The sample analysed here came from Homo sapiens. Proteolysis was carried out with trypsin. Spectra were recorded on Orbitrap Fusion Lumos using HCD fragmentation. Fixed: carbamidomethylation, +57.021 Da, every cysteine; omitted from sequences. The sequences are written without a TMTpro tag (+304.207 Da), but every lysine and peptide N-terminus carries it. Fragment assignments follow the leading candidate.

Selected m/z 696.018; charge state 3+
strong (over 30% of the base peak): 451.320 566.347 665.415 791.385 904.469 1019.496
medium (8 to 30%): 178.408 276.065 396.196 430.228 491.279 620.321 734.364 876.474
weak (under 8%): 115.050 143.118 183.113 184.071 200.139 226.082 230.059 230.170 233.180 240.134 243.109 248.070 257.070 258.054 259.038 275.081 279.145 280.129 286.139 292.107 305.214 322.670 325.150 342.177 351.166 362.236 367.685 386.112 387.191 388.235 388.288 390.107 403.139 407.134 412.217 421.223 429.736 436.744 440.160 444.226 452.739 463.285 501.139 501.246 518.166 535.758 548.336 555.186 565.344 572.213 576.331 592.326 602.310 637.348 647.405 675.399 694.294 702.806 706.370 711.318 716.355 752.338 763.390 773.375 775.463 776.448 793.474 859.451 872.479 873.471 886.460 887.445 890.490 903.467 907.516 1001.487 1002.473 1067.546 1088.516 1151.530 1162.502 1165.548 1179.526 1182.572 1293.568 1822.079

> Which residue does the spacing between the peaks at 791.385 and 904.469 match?
The residue matching the gap of 113.084 is leucine or isoleucine (L/I), residue mass 113.084.

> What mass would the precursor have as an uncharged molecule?
By the relation M = (m/z − 1.00728) × 3, M is 2085.032 Da.

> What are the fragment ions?
- int. NQ, 243.11
- int. DC-CO, 248.07
- int. CN, 275.08
- int. DC, 276.07
- int. GID, 286.14
- intact tag, 305.21
- int. NQV, 342.18
- b1+, 362.24
- y4-H2O++, 388.24
- int. DCN, 390.11
- int. CNQ, 403.14
- y1+, 451.32
- a2+, 463.29
- b2+, 491.28
- int. DCNQ, 518.17
- y2-H2O+, 548.34
- y2+, 566.35
- a3+, 592.33
- b3-H2O+, 602.31
- b3+, 620.32
- y3-H2O+, 647.41
- y3+, 665.42
- a4+, 706.37
- b4-H2O+, 716.36
- b4+, 734.36
- a5+, 763.39
- b5-H2O+, 773.38
- y4-H2O+, 775.46
- y4-NH3+, 776.45
- b5+, 791.39
- y4+, 793.47
- a6+, 876.47
- b6-H2O+, 886.46
- b6-NH3+, 887.45
- y5-NH3+, 890.49
- b6+, 904.47
- y5+, 907.52
- b7-H2O+, 1001.49
- b7-NH3+, 1002.47
- b7+, 1019.50
- y6+, 1067.55
- a8+, 1151.53
- b8-NH3+, 1162.50
- y7-NH3+, 1165.55
- b8+, 1179.53
- y7+, 1182.57
- b9+, 1293.57

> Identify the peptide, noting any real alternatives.
GEENGIDCNQVDK
Chance of being right: 0.99
Competing matches: -

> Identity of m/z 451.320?
Ion y1+ is the peak at m/z 451.320: the last residue (K), charge 1+.

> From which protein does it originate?
Ubiquitin-associated protein 2 (UBAP2, Q5T6F2), residues 150 to 162.

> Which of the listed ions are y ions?
y1, y2, y3, y4, y5, y6 and y7.